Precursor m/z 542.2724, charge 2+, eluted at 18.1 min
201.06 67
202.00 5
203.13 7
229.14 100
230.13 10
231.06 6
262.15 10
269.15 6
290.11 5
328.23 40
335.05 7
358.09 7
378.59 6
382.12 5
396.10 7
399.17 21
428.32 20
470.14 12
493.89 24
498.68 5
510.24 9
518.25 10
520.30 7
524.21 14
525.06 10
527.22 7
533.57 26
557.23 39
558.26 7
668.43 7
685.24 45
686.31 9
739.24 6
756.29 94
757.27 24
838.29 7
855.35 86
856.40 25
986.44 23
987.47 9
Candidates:
- PMVAQSAHSR: 99%
Mods: none; Chemical formula: C44H74N16O14S; Mass error: +1.0 ppm; Bonds covered: 7 of 9; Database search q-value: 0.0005; Organism: Bacillus subtilis; Observed mass: 1082.530 Da; Cleavage: one end was not made by the enzyme
Peak identities: a_2 (201.06), b_2 (229.14), y_2 (262.15), b_3 (328.23), y_7^2 (378.59), y_3 or b_4 (399.17), y_8^2 (428.32), y_4 (470.14), y_9^2 (493.89), b_5-NH3 (510.24), b_5 (527.22), y_5 (557.23), y_5 iso1 (558.26), y_6 (685.24), y_6 iso1 (686.31), y_7-NH3 (739.24), y_7 (756.29), y_7 iso1 (757.27), y_8-NH3 (838.29), y_8 (855.35), y_8 iso1 (856.40), y_9 (986.44), y_9 iso1 (987.47)

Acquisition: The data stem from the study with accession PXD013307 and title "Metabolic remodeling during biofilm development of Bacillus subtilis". Sample organism: Bacillus subtilis subsp. subtilis NCIB 3610 = ATCC 6051 = DSM 10. Sample conditions: strain: NCIB 3610; material: pellicle biofilm cells; time: 32 h. The peptides come from proteins digested with trypsin. Ions fragmented via HCD. Fragments were measured at unit resolution, so match them within 0.5 m/z.